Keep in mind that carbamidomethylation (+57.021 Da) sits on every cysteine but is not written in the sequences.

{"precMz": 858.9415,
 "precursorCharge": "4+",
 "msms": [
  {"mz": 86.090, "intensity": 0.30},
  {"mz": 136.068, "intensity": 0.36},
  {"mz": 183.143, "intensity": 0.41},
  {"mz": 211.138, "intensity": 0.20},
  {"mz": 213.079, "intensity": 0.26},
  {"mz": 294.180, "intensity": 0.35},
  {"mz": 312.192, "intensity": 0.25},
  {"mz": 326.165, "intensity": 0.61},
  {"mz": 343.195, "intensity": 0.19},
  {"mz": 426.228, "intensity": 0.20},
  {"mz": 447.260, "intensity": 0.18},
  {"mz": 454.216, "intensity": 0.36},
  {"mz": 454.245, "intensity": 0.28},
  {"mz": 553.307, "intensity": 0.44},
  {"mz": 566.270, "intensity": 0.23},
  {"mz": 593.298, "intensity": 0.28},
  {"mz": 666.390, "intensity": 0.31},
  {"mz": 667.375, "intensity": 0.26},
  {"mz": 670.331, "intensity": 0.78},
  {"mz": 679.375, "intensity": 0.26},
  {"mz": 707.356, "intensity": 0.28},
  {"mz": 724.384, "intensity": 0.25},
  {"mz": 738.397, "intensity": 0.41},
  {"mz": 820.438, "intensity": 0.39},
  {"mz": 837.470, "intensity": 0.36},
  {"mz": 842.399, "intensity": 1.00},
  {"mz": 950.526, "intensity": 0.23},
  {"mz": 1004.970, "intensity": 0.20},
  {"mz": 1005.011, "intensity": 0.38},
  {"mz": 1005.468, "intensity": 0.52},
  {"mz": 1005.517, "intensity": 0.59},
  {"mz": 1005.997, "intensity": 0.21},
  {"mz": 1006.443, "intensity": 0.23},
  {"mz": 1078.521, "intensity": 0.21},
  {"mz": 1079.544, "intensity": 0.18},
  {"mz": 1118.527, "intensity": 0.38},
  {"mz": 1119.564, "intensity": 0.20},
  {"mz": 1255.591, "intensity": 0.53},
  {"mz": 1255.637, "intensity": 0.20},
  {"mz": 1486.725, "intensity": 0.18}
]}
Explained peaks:
670.33 y5
1118.53 y9
1255.59 y10
842.40 y14^2
1004.97 y17^2
950.53 b9
593.30 b6-NH3
294.18 int(PLT-H2O)
312.19 int(PLT)
Peptide candidates:
* GLNPDLQVIPLTYPLDPTTEHIYGDNFFSR, possible, 60%
Precursor neutral mass: 3431.737 Da

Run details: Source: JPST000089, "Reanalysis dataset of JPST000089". Sample from Homo sapiens. Conditions of this sample: strain: TIG-120; material: dermal fibroblast cells. The proteins had been digested by trypsin. Measured on TripleTOF 5600.